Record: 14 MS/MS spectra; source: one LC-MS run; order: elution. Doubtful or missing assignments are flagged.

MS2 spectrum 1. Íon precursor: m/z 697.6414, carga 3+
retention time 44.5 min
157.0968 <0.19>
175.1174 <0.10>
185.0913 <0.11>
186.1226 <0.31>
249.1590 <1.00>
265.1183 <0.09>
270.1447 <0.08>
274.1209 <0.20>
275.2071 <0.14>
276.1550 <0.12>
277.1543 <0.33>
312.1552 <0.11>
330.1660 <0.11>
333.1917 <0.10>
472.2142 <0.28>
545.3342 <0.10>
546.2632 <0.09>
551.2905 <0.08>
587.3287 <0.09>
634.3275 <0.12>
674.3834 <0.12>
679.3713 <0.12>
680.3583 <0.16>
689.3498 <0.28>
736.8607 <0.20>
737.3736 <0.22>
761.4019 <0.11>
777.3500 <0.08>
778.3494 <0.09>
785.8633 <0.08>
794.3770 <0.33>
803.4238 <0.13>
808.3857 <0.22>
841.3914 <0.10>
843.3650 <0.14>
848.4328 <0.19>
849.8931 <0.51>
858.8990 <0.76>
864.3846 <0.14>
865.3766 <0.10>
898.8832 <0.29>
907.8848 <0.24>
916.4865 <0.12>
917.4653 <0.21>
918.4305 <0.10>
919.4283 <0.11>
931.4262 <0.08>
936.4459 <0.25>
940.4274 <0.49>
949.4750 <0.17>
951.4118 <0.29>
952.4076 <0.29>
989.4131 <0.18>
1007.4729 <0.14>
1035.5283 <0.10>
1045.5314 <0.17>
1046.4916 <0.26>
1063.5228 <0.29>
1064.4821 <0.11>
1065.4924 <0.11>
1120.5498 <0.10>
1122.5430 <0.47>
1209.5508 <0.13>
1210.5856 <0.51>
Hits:
  LYEDDS[+79.9663]DKELEENGVKK [90%]
Error: -3.3 ppm
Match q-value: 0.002
Peak identities: 249.1590 (a2); 275.2071 (y2); 277.1543 (b2); 545.3342 (y5); 587.3287 (y10++); 674.3834 (y6); 736.8607 (y13-H3PO4++); 794.3770 (y14-H3PO4++); 803.4238 (y7); 843.3650 (y14++); 858.8990 (y15-H3PO4++); 898.8832 (y15-H2O++); 907.8848 (y15++); 940.4274 (y16-H3PO4++); 989.4131 (y16++)

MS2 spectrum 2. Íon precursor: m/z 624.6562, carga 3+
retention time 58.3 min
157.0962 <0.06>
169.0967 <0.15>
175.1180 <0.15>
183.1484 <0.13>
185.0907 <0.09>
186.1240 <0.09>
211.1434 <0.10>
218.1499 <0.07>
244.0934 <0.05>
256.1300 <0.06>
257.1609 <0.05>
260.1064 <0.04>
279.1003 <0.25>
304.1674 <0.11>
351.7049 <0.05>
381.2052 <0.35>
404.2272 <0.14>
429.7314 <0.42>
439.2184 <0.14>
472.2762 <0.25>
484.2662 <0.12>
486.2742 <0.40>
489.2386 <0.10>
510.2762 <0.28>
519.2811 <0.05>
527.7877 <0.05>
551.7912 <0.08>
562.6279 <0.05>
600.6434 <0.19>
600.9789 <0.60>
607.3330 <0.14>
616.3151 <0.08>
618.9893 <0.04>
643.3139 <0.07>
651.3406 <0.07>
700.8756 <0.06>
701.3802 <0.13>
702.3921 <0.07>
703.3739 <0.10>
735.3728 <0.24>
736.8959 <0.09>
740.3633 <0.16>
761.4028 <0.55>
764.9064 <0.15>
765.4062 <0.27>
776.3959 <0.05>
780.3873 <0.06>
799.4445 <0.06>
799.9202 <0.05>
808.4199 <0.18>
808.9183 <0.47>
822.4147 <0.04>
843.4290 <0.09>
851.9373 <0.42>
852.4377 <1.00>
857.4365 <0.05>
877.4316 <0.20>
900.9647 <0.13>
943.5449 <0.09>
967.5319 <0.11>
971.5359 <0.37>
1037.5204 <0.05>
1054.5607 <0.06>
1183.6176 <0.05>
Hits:
  APSSGAVEEILDRENKR with an M+1 precursor [99%]
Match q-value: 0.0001
Peak identities: 169.0967 (b2); 175.1180 (y1); 256.1300 (b3); 351.7049 (y5++); 600.6434 (y16+++); 600.9789 (y16+++ 13C); 651.3406 (y10++); 700.8756 (y11++); 701.3802 (y11++ 13C); 702.3921 (y5); 764.9064 (y13++); 765.4062 (y13++ 13C); 799.9202 (y14-NH3++); 808.4199 (y14++); 808.9183 (y14++ 13C); 843.4290 (y15-NH3++); 851.9373 (y15++); 852.4377 (y15++ 13C)

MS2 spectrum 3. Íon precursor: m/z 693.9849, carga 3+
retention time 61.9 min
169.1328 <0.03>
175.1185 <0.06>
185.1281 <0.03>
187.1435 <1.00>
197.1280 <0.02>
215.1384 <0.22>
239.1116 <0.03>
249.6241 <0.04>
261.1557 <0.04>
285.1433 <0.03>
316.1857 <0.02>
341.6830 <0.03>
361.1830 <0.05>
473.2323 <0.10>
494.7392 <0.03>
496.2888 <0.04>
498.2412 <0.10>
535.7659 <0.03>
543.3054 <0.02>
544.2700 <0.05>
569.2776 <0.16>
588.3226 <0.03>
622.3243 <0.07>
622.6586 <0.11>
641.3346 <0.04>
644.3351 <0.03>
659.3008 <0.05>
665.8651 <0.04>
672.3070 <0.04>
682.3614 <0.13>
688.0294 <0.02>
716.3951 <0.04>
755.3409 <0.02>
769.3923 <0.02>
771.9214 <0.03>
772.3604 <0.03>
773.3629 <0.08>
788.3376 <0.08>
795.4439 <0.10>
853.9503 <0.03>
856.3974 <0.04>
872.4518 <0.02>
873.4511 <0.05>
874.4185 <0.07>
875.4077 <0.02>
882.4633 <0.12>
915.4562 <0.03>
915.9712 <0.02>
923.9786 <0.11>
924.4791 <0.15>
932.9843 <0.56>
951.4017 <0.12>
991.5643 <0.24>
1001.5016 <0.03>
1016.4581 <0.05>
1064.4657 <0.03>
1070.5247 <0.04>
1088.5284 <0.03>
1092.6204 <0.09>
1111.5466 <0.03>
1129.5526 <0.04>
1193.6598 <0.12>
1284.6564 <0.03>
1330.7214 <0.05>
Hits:
  EKEAAGEGPFLYEDAPDNK [90%]
Error: -5.0 ppm
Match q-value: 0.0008
Source protein: DNA repair nuclease/redox regulator APEX1 (APE, Q9Z2J2)
Peak identities: 261.1557 (y2); 473.2323 (y4); 544.2700 (y5); 659.3008 (y6); 772.3604 (b8); 788.3376 (y7); 951.4017 (y8); 1016.4581 (b10); 1111.5466 (b11-H2O); 1129.5526 (b11)

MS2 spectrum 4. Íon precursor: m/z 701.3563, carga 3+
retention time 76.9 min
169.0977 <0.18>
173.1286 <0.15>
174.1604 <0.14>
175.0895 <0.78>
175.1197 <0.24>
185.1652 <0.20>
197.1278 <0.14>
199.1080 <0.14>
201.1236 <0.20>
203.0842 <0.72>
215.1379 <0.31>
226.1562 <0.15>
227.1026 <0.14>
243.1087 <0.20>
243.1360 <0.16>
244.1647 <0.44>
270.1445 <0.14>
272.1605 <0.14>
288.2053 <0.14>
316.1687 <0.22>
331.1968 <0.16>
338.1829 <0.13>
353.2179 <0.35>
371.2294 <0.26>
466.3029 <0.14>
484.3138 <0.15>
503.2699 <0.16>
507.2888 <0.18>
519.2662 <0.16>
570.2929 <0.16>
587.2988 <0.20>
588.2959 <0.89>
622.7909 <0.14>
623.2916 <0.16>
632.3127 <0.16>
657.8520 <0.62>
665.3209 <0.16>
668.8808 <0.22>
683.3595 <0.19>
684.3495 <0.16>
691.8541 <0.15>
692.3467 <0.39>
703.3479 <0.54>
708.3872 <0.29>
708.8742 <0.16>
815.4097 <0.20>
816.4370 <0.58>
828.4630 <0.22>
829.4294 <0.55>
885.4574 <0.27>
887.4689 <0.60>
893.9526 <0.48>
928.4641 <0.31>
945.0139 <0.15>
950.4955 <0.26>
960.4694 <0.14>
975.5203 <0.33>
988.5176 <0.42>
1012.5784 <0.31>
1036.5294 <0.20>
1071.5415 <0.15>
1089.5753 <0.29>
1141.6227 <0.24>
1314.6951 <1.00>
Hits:
  AMLENQTPELFQDVNKPK [90%]
Error: -2.1 ppm
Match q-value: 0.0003
Peak identities: 175.0895 (a2); 203.0842 (b2); 226.1562 (y2-H2O); 244.1647 (y2); 316.1687 (b3); 657.8520 (y11++); 683.3595 (y6-NH3); 708.3872 (y12++); 828.4630 (y7); 829.4294 (y14++); 893.9526 (y15++); 950.4955 (y16++); 975.5203 (y8); 1314.6951 (y11)

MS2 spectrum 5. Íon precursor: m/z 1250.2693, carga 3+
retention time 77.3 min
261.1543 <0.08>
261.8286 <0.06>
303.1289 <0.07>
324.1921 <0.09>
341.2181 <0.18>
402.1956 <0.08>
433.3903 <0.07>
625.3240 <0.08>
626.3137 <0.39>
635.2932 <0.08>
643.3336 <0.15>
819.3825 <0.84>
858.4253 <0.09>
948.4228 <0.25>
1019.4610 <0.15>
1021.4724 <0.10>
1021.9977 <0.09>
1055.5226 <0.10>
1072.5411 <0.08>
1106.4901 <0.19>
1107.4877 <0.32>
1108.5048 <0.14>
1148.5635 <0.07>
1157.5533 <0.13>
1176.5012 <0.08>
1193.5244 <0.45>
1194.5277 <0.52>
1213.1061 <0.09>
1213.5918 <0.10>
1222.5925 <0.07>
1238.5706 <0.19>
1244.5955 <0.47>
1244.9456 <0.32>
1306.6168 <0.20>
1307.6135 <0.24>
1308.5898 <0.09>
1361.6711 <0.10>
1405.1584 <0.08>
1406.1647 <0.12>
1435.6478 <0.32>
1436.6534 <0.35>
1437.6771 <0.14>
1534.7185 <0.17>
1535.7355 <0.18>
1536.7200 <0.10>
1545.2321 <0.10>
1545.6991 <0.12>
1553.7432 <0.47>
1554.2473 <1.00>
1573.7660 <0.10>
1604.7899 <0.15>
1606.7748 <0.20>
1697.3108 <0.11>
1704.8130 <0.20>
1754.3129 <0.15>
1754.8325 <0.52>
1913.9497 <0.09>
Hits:
  QIVSNTPSISETDKVAEN[+0.9840]QTAVEISSAEPSGSTENK [45%]
  QIVSNTPSISETDKVAENQ[+0.9840]TAVEISSAEPSGSTENK [40%]
Too few site-determining ions to place the modification firmly.
Peak identities, assuming the first: 261.1543 (y2); 303.1289 (internal-SNT); 324.1921 (b3-NH3); 341.2181 (b3); 402.1956 (internal-VSNT); 625.3240 (b6-H2O); 626.3137 (b6-NH3); 635.2932 (y6); 643.3336 (b6); 819.3825 (y8); 948.4228 (y9); 1019.4610 (y10); 1021.9977 (b19++); 1106.4901 (y11); 1148.5635 (b22-H2O++); 1157.5533 (b22++); 1176.5012 (y12-NH3); 1193.5244 (y12); 1194.5277 (y12 13C); 1213.1061 (b23-H2O++); 1213.5918 (b23-NH3++); 1244.5955 (p-NH3+++); 1306.6168 (y13); 1307.6135 (y13 13C); 1405.1584 (y27++); 1435.6478 (y14); 1436.6534 (y14 13C); 1534.7185 (y15); 1545.2321 (y30-NH3++); 1553.7432 (y30++); 1554.2473 (y30++ 13C); 1704.8130 (y33++); 1754.3129 (y34++)

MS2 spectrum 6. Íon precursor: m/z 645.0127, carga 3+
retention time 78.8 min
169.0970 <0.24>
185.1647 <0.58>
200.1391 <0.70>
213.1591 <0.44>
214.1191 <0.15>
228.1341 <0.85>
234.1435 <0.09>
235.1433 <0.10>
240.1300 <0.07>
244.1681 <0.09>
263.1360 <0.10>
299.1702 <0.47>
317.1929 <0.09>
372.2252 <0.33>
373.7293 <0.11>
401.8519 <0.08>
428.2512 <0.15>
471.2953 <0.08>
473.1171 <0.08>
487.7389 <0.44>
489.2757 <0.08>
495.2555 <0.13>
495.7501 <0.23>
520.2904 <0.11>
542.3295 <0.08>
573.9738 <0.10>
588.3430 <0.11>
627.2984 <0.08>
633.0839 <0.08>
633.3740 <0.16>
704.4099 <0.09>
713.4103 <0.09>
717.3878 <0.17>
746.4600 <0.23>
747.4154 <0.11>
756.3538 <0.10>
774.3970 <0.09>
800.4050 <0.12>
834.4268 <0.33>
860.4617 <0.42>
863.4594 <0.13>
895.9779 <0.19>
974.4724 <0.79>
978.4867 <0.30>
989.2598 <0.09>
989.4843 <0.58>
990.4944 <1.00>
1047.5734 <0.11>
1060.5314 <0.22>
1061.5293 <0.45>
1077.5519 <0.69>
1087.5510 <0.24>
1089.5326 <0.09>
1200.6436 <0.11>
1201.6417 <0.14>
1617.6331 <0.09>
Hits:
  AAAPATLHLLPC[+57.0215]EVQVSR [90%]
Error: -4.6 ppm
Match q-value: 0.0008
Source protein: Ribonuclease H2 subunit C isoform X1 (Rnaseh2c, A0A9J7JDW6)
Peak identities: 214.1191 (b3); 487.7389 (y8++); 489.2757 (y4); 520.2904 (internal-PATLH); 573.9738 (y15+++); 588.3430 (y5); 633.3740 (internal-PATLHL); 717.3878 (y6); 860.4617 (y15++); 895.9779 (y16++); 974.4724 (y8); 1087.5510 (y9); 1200.6436 (y10); 1201.6417 (y10 13C)

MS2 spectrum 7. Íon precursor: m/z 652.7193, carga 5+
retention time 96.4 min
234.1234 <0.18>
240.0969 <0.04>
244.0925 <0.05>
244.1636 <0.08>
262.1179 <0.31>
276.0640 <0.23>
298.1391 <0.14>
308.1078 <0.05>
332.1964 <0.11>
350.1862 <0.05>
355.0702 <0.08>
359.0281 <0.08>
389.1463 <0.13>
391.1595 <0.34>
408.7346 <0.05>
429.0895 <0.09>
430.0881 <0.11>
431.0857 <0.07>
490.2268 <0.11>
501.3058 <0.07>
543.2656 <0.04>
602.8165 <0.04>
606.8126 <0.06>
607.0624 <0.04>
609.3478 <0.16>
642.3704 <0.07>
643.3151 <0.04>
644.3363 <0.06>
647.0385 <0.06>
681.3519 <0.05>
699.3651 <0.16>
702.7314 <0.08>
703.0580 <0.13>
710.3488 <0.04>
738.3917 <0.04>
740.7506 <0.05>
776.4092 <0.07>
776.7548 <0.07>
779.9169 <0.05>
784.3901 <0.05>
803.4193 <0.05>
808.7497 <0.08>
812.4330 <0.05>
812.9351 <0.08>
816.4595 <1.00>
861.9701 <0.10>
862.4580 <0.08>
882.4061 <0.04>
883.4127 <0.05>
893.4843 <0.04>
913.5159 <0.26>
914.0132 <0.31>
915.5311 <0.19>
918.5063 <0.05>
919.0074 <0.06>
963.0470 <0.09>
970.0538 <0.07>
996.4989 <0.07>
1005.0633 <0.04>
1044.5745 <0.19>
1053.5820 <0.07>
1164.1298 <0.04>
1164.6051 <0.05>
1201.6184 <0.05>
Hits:
  AFLMEQDPDN[+0.9840]DFLVTSHIHLHVPEGATPK [35%]
  AFLMEQDPDNDFLVTSHIHLHVPEGATPK with an M+1 precursor [30%]
  AFLMEQ[+0.9840]DPDNDFLVTSHIHLHVPEGATPK [20%]
Source protein: Lon protease homolog, mitochondrial (Lonp1, A0A9J7G0I4)
Peak identities, assuming the first: 244.1636 (y2); 332.1964 (b3); 350.1862 (y7++); 681.3519 (y7-H2O); 699.3651 (y7); 738.3917 (y20+++); 803.4193 (y15-H2O++); 812.4330 (y15++); 812.9351 (y15++ 13C); 861.9701 (y16++); 918.5063 (y17++); 919.0074 (y17++ 13C)

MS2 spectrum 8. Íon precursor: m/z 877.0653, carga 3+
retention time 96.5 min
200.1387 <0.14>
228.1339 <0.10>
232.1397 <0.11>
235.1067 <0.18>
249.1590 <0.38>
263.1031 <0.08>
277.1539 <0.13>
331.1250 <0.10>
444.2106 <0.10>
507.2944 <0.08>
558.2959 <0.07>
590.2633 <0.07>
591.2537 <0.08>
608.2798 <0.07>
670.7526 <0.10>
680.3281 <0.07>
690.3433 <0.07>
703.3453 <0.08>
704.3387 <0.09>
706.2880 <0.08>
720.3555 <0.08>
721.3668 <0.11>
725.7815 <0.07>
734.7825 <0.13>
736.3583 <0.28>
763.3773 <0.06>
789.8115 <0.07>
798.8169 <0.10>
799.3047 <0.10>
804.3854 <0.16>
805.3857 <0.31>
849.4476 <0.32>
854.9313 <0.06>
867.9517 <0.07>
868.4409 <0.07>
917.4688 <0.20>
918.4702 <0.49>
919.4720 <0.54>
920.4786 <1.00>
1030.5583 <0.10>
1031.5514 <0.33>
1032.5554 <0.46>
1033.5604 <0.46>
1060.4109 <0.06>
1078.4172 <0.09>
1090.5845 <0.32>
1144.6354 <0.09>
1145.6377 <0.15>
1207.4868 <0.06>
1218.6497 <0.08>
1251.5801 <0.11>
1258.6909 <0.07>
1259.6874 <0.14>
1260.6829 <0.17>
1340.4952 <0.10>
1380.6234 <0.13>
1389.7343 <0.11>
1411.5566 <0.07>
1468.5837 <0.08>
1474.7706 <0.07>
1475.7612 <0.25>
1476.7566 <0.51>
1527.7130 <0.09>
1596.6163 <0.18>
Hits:
  DFNSDSHSSTFDAGAGIALNDNFVK [90%]
Error: +0.5 ppm
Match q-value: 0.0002
Peak identities: 235.1067 (a2); 263.1031 (b2); 507.2944 (y4); 670.7526 (b12++); 725.7815 (b14-H2O++); 734.7825 (b14++); 736.3583 (y6); 789.8115 (b16-H2O++); 798.8169 (b16++); 849.4476 (y7); 920.4786 (y8); 1033.5604 (y9); 1060.4109 (b10-H2O); 1078.4172 (b10); 1090.5845 (y10); 1207.4868 (b11-H2O); 1218.6497 (y12); 1340.4952 (b12); 1411.5566 (b13); 1468.5837 (b14); 1596.6163 (b16)

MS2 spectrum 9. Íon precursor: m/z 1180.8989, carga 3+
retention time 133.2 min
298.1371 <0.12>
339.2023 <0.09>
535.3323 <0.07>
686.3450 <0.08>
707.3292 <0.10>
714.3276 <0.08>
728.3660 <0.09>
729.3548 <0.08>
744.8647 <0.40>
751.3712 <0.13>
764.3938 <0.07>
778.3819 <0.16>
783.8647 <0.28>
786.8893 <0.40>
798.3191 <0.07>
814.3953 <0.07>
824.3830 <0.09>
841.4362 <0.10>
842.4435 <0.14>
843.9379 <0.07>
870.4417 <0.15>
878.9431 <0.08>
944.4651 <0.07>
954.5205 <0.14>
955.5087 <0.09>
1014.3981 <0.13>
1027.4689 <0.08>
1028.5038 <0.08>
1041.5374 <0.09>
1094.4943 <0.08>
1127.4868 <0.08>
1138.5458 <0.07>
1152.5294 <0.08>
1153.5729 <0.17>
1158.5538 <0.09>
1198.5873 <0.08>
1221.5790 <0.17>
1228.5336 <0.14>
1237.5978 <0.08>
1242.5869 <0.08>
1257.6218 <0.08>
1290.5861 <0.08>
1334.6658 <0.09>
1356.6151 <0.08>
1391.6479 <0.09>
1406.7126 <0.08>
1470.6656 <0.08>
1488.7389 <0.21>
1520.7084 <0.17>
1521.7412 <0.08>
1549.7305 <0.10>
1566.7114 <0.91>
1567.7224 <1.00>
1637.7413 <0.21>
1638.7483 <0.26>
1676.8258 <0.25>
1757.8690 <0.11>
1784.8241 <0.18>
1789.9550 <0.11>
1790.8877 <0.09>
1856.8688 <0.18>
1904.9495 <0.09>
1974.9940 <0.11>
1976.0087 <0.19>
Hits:
  KSSQPEALLSMTNNALAFAPLQTLTDEEMMMK [90%]
Error: -7.7 ppm
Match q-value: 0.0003
Peak identities: 298.1371 (internal-PEA); 339.2023 (internal-PLQ); 728.3660 (b7); 751.3712 (b14++); 778.3819 (b15-NH3++); 783.8647 (y13++); 786.8893 (b15++); 798.3191 (y6); 841.4362 (b8); 870.4417 (b17-NH3++); 878.9431 (b17++); 954.5205 (b9); 1014.3981 (y8); 1041.5374 (b10); 1127.4868 (y9); 1228.5336 (y10); 1566.7114 (y13); 1567.7224 (y13 13C); 1637.7413 (y14); 1638.7483 (y14 13C); 1784.8241 (y15); 1974.9940 (b19); 1976.0087 (b19 13C)

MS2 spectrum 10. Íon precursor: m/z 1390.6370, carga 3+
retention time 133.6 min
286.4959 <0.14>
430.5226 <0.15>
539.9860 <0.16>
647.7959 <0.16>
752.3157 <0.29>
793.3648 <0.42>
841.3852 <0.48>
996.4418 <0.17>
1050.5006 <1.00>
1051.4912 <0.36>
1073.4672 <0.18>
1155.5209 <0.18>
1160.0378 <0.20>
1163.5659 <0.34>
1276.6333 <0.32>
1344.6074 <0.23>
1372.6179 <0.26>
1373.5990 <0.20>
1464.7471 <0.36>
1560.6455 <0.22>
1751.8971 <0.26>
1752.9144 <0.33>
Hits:
  IHQFEADPFDSGSEGPEGLGSC[+57.0215]VSSLSTLIGTVAETSEEK with an M+2 precursor [60%]
Peak identities: 793.3648 (y7); 841.3852 (b7); 1050.5006 (y10); 1163.5659 (y11); 1344.6074 (b12); 1464.7471 (y14); 1560.6455 (b14); 1751.8971 (y17); 1752.9144 (y17 13C)

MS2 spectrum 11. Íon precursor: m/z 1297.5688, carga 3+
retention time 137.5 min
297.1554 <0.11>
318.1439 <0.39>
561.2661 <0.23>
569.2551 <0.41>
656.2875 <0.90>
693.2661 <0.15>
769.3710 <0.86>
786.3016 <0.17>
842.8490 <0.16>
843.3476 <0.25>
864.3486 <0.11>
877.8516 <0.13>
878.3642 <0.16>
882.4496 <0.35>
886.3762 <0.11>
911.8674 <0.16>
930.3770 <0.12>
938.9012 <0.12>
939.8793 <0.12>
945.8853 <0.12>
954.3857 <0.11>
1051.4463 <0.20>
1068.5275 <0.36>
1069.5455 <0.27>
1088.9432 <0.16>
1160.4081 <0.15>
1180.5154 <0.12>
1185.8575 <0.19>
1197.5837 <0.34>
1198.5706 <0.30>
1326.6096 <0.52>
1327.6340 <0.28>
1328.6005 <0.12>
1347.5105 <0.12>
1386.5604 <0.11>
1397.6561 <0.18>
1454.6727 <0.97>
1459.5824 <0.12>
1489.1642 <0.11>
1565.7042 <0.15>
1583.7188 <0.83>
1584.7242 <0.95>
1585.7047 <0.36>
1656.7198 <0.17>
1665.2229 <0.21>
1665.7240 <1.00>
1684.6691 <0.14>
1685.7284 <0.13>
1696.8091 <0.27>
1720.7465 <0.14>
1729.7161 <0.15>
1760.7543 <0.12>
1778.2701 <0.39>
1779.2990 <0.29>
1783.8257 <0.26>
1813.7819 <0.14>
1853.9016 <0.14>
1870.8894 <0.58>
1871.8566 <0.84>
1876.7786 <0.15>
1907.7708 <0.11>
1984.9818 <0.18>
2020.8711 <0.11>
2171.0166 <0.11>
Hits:
  YTAPQPEQ[+0.9840]C[+57.0215]MFHDDWISSIEGAEEWILSGSYDK [60%]
  YTAPQPEQC[+57.0215]MFHDDWISSIEGAEEWILSGSYDK with an M+1 precursor [20%]
The 1 Da shift has two readings: isotope or deamidation.
Source protein: Ribosome biogenesis protein WDR12 (Wdr12, G3GYV4)
Peak identities, assuming the first: 297.1554 (internal-APQ); 318.1439 (b3-H2O); 561.2661 (b5); 569.2551 (y5); 656.2875 (y6); 769.3710 (y7); 882.4496 (y8); 954.3857 (b15++); 1068.5275 (y9); 1088.9432 (b18-H2O++); 1197.5837 (y10); 1326.6096 (y11); 1397.6561 (y12); 1454.6727 (y13); 1565.7042 (y14-H2O); 1583.7188 (y14); 1584.7242 (y14 13C); 1656.7198 (y28-H2O++); 1665.7240 (y28++); 1696.8091 (y15); 1720.7465 (y29-H2O++); 1729.7161 (y29++); 1778.2701 (y30++); 1783.8257 (y16); 1813.7819 (y31++); 1870.8894 (y17); 1907.7708 (b15)

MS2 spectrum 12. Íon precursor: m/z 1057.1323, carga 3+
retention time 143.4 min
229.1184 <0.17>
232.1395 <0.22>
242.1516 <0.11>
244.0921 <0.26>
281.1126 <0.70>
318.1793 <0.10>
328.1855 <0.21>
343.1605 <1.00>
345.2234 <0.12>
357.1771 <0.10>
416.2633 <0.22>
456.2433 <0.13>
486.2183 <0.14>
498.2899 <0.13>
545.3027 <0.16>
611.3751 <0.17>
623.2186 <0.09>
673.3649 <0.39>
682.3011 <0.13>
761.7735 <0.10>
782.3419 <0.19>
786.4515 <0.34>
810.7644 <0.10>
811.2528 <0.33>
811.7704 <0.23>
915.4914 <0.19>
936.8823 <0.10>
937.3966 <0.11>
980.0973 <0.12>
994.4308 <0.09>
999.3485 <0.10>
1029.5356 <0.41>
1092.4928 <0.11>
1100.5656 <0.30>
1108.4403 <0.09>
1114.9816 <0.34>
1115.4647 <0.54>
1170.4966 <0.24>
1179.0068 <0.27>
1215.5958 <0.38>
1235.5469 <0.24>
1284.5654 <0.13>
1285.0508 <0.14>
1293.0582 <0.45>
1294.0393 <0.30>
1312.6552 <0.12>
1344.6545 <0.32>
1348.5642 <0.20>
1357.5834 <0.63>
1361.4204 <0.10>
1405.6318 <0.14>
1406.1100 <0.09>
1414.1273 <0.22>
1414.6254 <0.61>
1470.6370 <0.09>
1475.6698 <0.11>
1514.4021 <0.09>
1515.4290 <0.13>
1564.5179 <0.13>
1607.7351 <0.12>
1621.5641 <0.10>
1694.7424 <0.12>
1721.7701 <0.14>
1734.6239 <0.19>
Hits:
  VDQIEDLQDQLEDMMEDANEIQEALGR, carrying a sodium ion in place of a proton (+21.982 Da) at an undetermined site [90%]
Peak identities: 229.1184 (internal-DL); 232.1395 (y2); 242.1516 (internal-QI); 244.0921 (internal-DQ); 328.1855 (y6-H2O++); 343.1605 (b3); 345.2234 (y3); 357.1771 (internal-DQI); 416.2633 (y4); 456.2433 (b4); 486.2183 (internal-DQIE); 545.3027 (y5); 673.3649 (y6); 682.3011 (b6-H2O); 786.4515 (y7); 915.4914 (y8); 936.8823 (y16++); 1029.5356 (y9); 1100.5656 (y10); 1114.9816 (y19++); 1170.4966 (y20-NH3++); 1179.0068 (y20++); 1215.5958 (y11); 1235.5469 (y21++); 1284.5654 (y22-NH3++); 1293.0582 (y22++); 1344.6545 (y12); 1348.5642 (y23-H2O++); 1357.5834 (y23++); 1405.6318 (y24-NH3++); 1414.1273 (y24++); 1414.6254 (y24++ 13C); 1475.6698 (y13); 1694.7424 (b14); 1721.7701 (y15)

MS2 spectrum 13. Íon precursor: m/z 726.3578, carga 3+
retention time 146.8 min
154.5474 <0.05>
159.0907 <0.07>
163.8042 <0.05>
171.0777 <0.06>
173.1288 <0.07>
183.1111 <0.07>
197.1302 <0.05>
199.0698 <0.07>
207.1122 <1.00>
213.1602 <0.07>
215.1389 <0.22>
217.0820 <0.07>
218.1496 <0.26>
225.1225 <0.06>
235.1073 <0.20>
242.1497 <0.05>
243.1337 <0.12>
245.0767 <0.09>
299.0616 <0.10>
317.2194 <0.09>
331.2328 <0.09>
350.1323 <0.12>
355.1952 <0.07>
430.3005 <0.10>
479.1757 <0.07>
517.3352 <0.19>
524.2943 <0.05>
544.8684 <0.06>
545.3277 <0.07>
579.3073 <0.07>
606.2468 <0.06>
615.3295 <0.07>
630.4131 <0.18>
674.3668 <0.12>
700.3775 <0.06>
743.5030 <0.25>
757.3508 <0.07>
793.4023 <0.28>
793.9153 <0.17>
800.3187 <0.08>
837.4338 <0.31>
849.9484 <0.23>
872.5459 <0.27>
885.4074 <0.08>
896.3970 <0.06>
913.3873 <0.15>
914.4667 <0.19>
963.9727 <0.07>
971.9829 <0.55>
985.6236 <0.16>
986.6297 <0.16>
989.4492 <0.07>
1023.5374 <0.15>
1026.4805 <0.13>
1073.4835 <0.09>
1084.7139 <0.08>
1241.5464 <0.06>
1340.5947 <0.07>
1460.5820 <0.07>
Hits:
  SFDELGEIIQSVYEDLVAK plus a sodium ion in place of a proton (+21.982 Da), site not determined [90%]
Peak identities: 207.1122 (a2); 213.1602 (internal-LV); 215.1389 (internal-EL-CO); 217.0820 (internal-DE-CO); 218.1496 (y2); 225.1225 (internal-EL-H2O); 235.1073 (b2); 242.1497 (internal-IQ); 243.1337 (internal-EL); 245.0767 (internal-DE); 317.2194 (y3); 350.1323 (b3); 430.3005 (y4); 479.1757 (b4); 545.3277 (y5); 674.3668 (y6); 793.4023 (y14++); 837.4338 (y7); 849.9484 (y15++); 913.3873 (b8); 914.4667 (y16++); 971.9829 (y17++); 1023.5374 (y9); 1026.4805 (b9); 1241.5464 (b11)

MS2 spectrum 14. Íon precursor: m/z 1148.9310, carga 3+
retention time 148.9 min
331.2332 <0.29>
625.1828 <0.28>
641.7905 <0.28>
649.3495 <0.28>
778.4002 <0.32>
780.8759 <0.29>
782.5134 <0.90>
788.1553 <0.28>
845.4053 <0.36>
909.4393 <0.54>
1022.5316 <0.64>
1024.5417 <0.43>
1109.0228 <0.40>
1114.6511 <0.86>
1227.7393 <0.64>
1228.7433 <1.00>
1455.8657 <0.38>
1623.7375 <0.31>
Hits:
  ADIHLVEMIYNMEELDANIIANFPLLQALK with an M+3 precursor [50%]
  ADIHLVEMIYNMEELDAN[+0.9840]IIANFPLLQALK with an M+2 precursor [10%]
The 1 Da shift has two readings: isotope or deamidation.
Peak identities, assuming the first: 331.2332 (y3); 778.4002 (b7); 782.5134 (y7); 909.4393 (b8); 1022.5316 (b9); 1114.6511 (y10); 1227.7393 (y11); 1228.7433 (y11 13C)

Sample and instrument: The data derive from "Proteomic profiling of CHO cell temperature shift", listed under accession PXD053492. The biological source of the sample is Cricetulus griseus. Experimental condition: strain: CHO-K1 (monoclonal antibody producing); material: cells; medium: SFM-II; treatment: temperature shift to 31 °C. The protease used was trypsin. Spectra were acquired by HCD fragmentation; the instrument was Orbitrap Eclipse.